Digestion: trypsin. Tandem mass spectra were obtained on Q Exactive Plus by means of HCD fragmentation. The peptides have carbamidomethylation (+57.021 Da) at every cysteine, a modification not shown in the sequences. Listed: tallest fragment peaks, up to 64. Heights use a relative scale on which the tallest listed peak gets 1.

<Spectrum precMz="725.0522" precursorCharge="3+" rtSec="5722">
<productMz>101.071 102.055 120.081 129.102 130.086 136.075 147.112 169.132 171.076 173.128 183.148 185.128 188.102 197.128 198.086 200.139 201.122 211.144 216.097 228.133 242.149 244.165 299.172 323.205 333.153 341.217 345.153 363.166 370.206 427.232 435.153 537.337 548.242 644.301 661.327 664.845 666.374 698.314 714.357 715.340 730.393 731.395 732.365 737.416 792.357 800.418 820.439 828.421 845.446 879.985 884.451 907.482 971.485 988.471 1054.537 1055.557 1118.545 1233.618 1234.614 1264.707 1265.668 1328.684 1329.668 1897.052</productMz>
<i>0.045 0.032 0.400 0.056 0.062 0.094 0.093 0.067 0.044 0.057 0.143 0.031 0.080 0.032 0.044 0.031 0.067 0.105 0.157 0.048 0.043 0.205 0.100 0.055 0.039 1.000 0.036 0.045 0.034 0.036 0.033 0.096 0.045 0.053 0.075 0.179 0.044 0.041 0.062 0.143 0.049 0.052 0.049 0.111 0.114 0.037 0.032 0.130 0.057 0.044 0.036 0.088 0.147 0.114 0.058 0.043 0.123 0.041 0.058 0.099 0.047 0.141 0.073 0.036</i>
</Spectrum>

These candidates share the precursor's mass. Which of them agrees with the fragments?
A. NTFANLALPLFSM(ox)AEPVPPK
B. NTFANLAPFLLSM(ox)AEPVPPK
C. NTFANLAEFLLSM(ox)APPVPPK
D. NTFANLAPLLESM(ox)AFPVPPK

A
Match counts for b and y ions: 17 for A, 13 for B, 9 for C and 10 for D.

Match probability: 0.99
Fragment assignments:
- y3, 341.22
- imm F, 120.08
- y2, 244.17
- y12++, 664.85
- b2, 216.10
- y9, 971.49
- b7-NH3, 715.34
- LP-CO internal, 183.15
- y12, 1328.68
- b8-NH3, 828.42
- y10, 1118.55
- y7, 737.42
- LP internal, 211.14
- ANL internal, 299.17
- y5, 537.34
- y1, 147.11
- y9-CH4SO, 907.48
- a2, 188.10
- b6, 661.33
- PV-CO internal, 169.13
- b7-H2O, 714.36
- y1-NH3, 130.09
- b8, 845.45
- y1-H2O, 129.10
- y3-H2O, 323.21
- b6-NH3, 644.30
- b7, 732.37
- NL internal, 228.13
- b5, 548.24
- b3, 363.17
- y6, 666.37
- b2-H2O, 198.09
- FAN internal, 333.15
- y8, 884.45
- b3-H2O, 345.15
- ANLA internal, 370.21
- SM(ox)AE internal, 435.15
- PV internal, 197.13
- imm E, 102.06
- NL-CO internal, 200.14
- LA internal, 185.13